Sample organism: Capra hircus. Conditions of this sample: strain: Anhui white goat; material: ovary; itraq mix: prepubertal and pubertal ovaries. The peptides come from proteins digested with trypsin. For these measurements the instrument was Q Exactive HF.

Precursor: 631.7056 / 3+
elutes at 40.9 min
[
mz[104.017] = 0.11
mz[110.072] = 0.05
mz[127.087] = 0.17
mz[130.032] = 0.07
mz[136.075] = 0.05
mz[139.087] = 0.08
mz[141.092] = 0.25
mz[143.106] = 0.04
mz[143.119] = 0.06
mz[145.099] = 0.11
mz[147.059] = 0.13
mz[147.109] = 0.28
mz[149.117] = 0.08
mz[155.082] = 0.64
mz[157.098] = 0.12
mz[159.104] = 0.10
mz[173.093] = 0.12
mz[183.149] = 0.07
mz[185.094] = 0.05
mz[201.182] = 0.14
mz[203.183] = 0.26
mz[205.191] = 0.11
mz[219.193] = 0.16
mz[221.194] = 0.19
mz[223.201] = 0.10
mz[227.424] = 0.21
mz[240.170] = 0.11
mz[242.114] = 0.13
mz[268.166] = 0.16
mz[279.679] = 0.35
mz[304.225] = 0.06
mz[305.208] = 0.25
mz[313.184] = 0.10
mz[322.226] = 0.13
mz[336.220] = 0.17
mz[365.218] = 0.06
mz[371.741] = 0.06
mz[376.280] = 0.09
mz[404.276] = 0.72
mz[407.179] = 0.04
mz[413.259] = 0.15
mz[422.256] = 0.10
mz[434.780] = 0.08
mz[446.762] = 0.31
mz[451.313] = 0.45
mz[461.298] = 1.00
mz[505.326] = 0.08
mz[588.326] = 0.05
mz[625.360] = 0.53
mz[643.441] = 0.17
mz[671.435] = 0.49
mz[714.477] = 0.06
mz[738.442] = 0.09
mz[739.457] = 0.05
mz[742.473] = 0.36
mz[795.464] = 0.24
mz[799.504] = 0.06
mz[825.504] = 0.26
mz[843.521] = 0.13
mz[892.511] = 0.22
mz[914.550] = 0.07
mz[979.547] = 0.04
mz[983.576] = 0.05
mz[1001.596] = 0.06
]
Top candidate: (itraq8)-VGPLATASPGLC(pam)K(itraq8)
Certainty: high, 90%
Molecular formula: C70[13C]14H145N21[15N]2O23S | Mass error: -3.4 ppm | Taxon: Capra hircus | Precursor neutral mass: 1892.095 Da | Order not fixed by the main ion series: P3-L4
Interpreted peaks:
[
mz[104.017] = 0.11 [?]
mz[110.072] = 0.05 [?]
mz[127.087] = 0.17 [internal-GP-CO]
mz[130.032] = 0.07 [?]
mz[136.075] = 0.05 [?]
mz[139.087] = 0.08 [?]
mz[141.092] = 0.25 [?]
mz[143.106] = 0.04 [?]
mz[143.119] = 0.06 [?]
mz[145.099] = 0.11 [?]
mz[147.059] = 0.13 [?]
mz[147.109] = 0.28 [?]
mz[149.117] = 0.08 [?]
mz[155.082] = 0.64 [internal-GP]
mz[157.098] = 0.12 [?]
mz[159.104] = 0.10 [?]
mz[173.093] = 0.12 [internal-AT]
mz[183.149] = 0.07 [?]
mz[185.094] = 0.05 [?]
mz[201.182] = 0.14 [?]
mz[203.183] = 0.26 [?]
mz[205.191] = 0.11 [?]
mz[219.193] = 0.16 [?]
mz[221.194] = 0.19 [?]
mz[223.201] = 0.10 [?]
mz[227.424] = 0.21 [?]
mz[240.170] = 0.11 [?]
mz[242.114] = 0.13 [?]
mz[268.166] = 0.16 [?]
mz[279.679] = 0.35 [?]
mz[304.225] = 0.06 [?]
mz[305.208] = 0.25 [whole tag]
mz[313.184] = 0.10 [y2++]
mz[322.226] = 0.13 [?]
mz[336.220] = 0.17 [?]
mz[365.218] = 0.06 [?]
mz[371.741] = 0.06 [?]
mz[376.280] = 0.09 [a1]
mz[404.276] = 0.72 [b1]
mz[407.179] = 0.04 [?]
mz[413.259] = 0.15 [?]
mz[422.256] = 0.10 [?]
mz[434.780] = 0.08 [?]
mz[446.762] = 0.31 [y5++]
mz[451.313] = 0.45 [y1]
mz[461.298] = 1.00 [b2]
mz[505.326] = 0.08 [?]
mz[588.326] = 0.05 [?]
mz[625.360] = 0.53 [y2]
mz[643.441] = 0.17 [a4]
mz[671.435] = 0.49 [b4]
mz[714.477] = 0.06 [a5]
mz[738.442] = 0.09 [y3]
mz[739.457] = 0.05 [?]
mz[742.473] = 0.36 [b5]
mz[795.464] = 0.24 [y4]
mz[799.504] = 0.06 [?]
mz[825.504] = 0.26 [b6-H2O]
mz[843.521] = 0.13 [b6]
mz[892.511] = 0.22 [y5]
mz[914.550] = 0.07 [b7]
mz[979.547] = 0.04 [y6]
mz[983.576] = 0.05 [b8-H2O]
mz[1001.596] = 0.06 [b8]
]